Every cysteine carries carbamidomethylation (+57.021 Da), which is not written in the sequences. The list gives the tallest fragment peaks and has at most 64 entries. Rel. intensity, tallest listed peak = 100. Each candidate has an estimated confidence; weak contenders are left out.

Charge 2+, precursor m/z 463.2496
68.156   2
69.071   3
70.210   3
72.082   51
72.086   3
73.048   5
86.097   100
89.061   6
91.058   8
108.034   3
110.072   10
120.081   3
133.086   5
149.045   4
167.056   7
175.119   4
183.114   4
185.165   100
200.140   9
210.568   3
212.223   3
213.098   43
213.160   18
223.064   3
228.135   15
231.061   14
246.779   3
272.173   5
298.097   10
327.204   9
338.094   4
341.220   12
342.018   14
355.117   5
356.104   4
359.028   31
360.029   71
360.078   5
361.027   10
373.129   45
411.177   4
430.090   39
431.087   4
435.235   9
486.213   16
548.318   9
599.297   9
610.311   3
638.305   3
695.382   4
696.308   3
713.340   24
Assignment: VINLICHG (very high, 99%)
Modifications: only the fixed ones
Molecular formula: C40H68N12O11S
Theoretical neutral mass: 924.4851 Da
Mass error: -0.5 ppm
Matched intensity: 61%
Taxon: Stylophora pistillata
Observed mass: 924.485 Da
Peak labels:
ion	m/z
y2	213.098
y3	373.129
y4	486.213
y5	599.297
y6	713.340
b2	213.160
b3	327.204
y3-H2O	355.117
y6-NH3	696.308
a2	185.165
int. IN-CO	200.140
int. IN	228.135
int. CH	298.097
int. INL	341.220
immonium V	72.082
immonium L/I	86.097
immonium H	110.072

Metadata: Sample organism: Stylophora pistillata. Digestion: trypsin. MS instrument: Orbitrap Fusion Lumos.